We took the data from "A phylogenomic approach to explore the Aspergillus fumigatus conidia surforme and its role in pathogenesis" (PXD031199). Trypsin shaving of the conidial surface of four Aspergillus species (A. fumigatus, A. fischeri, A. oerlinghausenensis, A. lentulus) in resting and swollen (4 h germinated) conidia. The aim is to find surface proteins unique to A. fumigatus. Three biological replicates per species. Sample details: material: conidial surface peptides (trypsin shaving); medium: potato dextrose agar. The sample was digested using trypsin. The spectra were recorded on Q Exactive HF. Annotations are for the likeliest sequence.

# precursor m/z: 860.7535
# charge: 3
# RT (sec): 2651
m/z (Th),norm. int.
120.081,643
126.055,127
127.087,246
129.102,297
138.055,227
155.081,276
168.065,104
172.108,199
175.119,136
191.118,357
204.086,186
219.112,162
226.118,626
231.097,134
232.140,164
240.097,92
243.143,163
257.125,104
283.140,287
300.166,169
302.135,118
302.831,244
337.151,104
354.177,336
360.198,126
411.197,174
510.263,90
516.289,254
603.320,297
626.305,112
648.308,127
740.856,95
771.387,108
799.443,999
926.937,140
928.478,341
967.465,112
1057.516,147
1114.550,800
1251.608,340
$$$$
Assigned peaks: 799.443 is y8, 1114.550 is y11, 120.081 is imm F, 226.118 is PQ internal, 191.118 is a2, 928.478 is y9, 1251.608 is y12, 354.177 is PQQ internal, 603.320 is y6, 283.140 is GPQ internal, 155.081 is GP internal, 516.289 is y5, 127.087 is GP-CO internal, 411.197 is GPQQ internal, 232.140 is y2, 219.112 is b2, 1057.516 is y10, 926.937 is y18++, 175.119 is y1, 231.097 is TE internal, 360.198 is y3, 302.135 is TEA internal, 626.305 is y12++, 967.465 is y19-H2O++, 257.125 is QQ internal, 740.856 is y14++
Candidates, best first: {"AFGPQQVTEAATQHGEEPVSGVQGR": "99%"}
Molecular formula: C109H170N34O39 | Precursor mass error: +0.9 ppm | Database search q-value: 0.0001 | Termini: one end was not made by the enzyme | Residues whose order the peaks leave open: A1-F2, G3-V7, T8-A11, T12-Q13, P18-V19, G21-V22